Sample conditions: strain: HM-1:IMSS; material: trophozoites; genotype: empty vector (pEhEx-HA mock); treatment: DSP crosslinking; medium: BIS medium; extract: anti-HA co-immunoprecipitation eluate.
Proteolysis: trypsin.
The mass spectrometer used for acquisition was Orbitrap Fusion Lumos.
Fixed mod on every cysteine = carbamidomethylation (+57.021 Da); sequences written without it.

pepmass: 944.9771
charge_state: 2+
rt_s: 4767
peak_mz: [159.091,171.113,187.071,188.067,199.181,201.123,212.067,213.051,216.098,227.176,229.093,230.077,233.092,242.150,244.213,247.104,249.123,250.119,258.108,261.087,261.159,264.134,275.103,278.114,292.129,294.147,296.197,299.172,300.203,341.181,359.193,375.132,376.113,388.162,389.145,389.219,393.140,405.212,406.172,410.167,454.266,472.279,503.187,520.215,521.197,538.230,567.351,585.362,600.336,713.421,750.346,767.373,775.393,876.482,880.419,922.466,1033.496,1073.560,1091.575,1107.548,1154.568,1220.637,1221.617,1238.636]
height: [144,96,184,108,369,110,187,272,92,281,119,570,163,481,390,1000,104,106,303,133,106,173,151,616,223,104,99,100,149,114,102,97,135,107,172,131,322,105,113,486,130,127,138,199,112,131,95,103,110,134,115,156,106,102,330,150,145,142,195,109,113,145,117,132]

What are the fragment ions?
199.181 (a2+), 227.176 (b2+), 229.093 (y2-H2O+), 230.077 (y2-NH3+), 247.104 (y2+), 296.197 (b3-H2O+), 299.172 (internal GLQ), 359.193 (internal LSTG), 389.219 (internal FLQ), 393.140 (y3-NH3+), 405.212 (internal LQY), 406.172 (internal QYN), 410.167 (y3+), 454.266 (b5-H2O+), 472.279 (b5+), 520.215 (y4-H2O+), 521.197 (y4-NH3+), 538.230 (y4+), 567.351 (b6-H2O+), 585.362 (b6+), 713.421 (b7+), 876.482 (b8+), 1073.560 (b10-H2O+), 1091.575 (b10+), 1220.637 (b11-H2O+), 1221.617 (b11-NH3+), 1238.636 (b11+)

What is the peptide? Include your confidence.
LLSTGLQYNTFLQYNN, probability 99%

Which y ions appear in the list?
y2, y3 and y4.

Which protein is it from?
Cleavage and polyadenylation specificity factor subunit, putative (EHI_106110, C4M386), residues 1135 to 1150.